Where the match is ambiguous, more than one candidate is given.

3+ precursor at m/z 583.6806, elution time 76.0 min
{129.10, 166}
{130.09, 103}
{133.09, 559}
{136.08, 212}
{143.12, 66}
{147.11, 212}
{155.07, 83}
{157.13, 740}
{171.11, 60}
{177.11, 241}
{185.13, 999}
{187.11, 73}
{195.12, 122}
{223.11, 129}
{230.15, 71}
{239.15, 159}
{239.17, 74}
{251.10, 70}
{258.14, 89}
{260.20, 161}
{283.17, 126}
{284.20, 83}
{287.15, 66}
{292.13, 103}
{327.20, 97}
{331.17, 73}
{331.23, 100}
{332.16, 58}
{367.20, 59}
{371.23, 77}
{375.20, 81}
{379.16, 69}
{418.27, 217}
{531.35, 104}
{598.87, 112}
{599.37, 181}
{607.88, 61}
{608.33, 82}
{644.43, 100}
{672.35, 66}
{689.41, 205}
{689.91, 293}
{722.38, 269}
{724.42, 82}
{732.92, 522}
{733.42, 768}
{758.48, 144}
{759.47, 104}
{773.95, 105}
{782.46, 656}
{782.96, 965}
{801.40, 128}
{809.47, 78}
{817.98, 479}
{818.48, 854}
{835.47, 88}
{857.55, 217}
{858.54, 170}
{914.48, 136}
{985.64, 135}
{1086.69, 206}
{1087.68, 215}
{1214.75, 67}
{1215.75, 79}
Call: IAVSYQTKVNLLSAIK selected as M+1, probability 90%
Modifications: none
Elemental formula: C80H138N20O23
Taxon: Homo sapiens
Precursor neutral mass: 1748.020 Da (M+1 peak)
Order taken from the database: none
Peak annotations:
129.10 → y(1)-H2O
130.09 → y(1)-NH3
136.08 → Y immonium
143.12 → int(AV-CO)
147.11 → y(1)
157.13 → a(2)
171.11 → int(AV)
185.13 → b(2)
187.11 → int(VS)
223.11 → int(SY-CO)
230.15 → int(TK)
251.10 → int(SY)
258.14 → int(AVS)
260.20 → y(2)
284.20 → b(3)
292.13 → int(YQ)
327.20 → int(VNL)
331.23 → y(3)
371.23 → b(4)
379.16 → int(SYQ)
418.27 → y(4)
531.35 → y(5)
598.87 → y(11)-H2O^2+
599.37 → y(11)-NH3^2+
607.88 → y(11)^2+
644.43 → y(6)
689.41 → y(12)^2+
689.91 → y(12)^2+ M+1
724.42 → y(13)-NH3^2+
732.92 → y(13)^2+
733.42 → y(13)^2+ M+1
758.48 → y(7)
773.95 → y(14)-NH3^2+
782.46 → y(14)^2+
782.96 → y(14)^2+ M+1
809.47 → y(15)-NH3^2+
817.98 → y(15)^2+
818.48 → y(15)^2+ M+1
857.55 → y(8)
985.64 → y(9)
1086.69 → y(10)
1087.68 → y(10) M+1
1214.75 → y(11)
1215.75 → y(11) M+1

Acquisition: The specimen is from Homo sapiens. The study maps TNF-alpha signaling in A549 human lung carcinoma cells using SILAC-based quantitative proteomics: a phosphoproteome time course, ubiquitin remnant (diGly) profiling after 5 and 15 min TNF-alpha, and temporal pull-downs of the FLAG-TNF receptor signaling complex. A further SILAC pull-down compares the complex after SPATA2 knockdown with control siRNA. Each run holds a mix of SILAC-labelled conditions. Sample details: strain: A549; material: cells; treatment: TNF-alpha; extract: FLAG-TNF receptor complex pull-down, in-gel digestion; method: SILAC labelling; fraction: 8. The enzyme used for digestion was trypsin. Tandem mass spectra were obtained by HCD.